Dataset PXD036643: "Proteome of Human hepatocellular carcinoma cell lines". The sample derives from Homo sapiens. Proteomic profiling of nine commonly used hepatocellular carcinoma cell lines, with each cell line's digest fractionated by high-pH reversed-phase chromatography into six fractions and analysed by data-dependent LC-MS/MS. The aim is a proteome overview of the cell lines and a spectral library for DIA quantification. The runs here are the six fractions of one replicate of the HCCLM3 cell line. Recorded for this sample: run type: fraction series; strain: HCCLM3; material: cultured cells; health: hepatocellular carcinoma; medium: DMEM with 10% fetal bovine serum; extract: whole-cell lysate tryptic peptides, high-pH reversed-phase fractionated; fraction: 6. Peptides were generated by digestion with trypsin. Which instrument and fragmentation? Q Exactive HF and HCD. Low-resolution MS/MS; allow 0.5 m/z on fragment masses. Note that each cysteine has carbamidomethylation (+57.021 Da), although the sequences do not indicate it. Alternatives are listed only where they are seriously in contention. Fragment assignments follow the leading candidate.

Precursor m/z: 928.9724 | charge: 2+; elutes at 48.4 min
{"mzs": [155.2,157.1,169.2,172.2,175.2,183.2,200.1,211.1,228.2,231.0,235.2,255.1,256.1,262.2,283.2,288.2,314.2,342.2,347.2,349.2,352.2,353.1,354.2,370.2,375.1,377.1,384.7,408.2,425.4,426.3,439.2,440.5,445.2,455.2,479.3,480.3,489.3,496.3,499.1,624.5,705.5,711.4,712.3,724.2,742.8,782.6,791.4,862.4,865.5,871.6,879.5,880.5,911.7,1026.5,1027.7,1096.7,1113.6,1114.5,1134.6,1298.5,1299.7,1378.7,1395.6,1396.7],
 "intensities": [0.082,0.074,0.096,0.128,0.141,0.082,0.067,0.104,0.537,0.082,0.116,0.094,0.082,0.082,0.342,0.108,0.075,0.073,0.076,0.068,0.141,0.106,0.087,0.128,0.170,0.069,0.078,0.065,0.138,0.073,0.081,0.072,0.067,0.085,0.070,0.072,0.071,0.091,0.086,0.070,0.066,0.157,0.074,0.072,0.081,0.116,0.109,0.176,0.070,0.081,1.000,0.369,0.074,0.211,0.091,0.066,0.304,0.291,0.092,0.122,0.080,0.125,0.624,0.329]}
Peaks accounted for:
175.2: y1
288.2: y2
425.4: y3
496.3: y4
624.5: y5
711.4: y6
782.6: y7
879.5: y8
440.5: y8 2+
1026.5: y9
1113.6: y10
1298.5: y12
1395.6: y13
228.2: b2
375.1: b3
157.1: y1-H2O
408.2: y3-NH3
479.3: y4-NH3
862.4: y8-NH3
1096.7: y10-NH3
1378.7: y13-NH3
211.1: b2-NH3
445.2: b4-NH3
200.1: a2
347.2: a3
712.3: y6 iso1
880.5: y8 iso1
1299.7: y12 iso1
1396.7: y13 iso1
Candidate: LNFSPGQSFPASQAHLR (99%)
Formula: C83H125N25O24 | Calculated mass: 1855.9329 Da | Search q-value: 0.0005 | Neutral mass: 1855.930 Da | Cleavage: one end was not made by the enzyme | Order taken from the database: L1-N2, G6-Q7